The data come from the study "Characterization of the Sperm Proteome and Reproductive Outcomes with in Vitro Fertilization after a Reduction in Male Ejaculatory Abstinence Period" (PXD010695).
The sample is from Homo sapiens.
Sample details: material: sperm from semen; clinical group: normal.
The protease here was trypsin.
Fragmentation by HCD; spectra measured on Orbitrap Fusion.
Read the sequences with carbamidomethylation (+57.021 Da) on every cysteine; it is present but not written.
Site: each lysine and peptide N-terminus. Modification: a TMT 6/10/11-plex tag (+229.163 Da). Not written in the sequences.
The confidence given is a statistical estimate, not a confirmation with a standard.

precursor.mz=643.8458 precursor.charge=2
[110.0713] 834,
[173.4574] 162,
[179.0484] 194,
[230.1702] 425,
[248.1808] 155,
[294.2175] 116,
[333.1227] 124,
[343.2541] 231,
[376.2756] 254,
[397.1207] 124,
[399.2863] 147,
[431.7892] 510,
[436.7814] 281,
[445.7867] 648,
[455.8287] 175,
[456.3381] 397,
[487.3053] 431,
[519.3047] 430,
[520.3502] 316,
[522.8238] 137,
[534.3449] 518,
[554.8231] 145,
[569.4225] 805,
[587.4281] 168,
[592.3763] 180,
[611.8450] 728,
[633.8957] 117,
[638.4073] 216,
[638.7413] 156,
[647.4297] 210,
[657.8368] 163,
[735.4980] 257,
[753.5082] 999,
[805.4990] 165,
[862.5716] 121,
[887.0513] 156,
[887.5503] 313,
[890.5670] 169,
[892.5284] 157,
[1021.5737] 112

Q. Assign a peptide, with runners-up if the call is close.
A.
- LILPSHM(+15.99)AC (0.99)

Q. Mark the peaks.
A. 179.05: y1, 397.12: y3, 343.25: b1, 456.34: b2, 569.42: b3, 753.51: b5, 890.57: b6, 445.79: b6 2+, 519.30: b7 2+, 554.82: b8 2+, 333.12: y3-CH4SO, 735.50: b5-H2O, 436.78: b6-H2O 2+, 862.57: a6, 611.85: precursor-CH4SO 2+, 110.07: immonium H, 230.17: whole tag

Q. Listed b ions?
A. b1, b2, b3, b5, b6, b7 and b8.

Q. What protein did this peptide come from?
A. Leucine-rich repeat-containing protein 37A (LRRC37A, A6NMS7), residues 1018 to 1026; it is shared, with other genes numbering 2.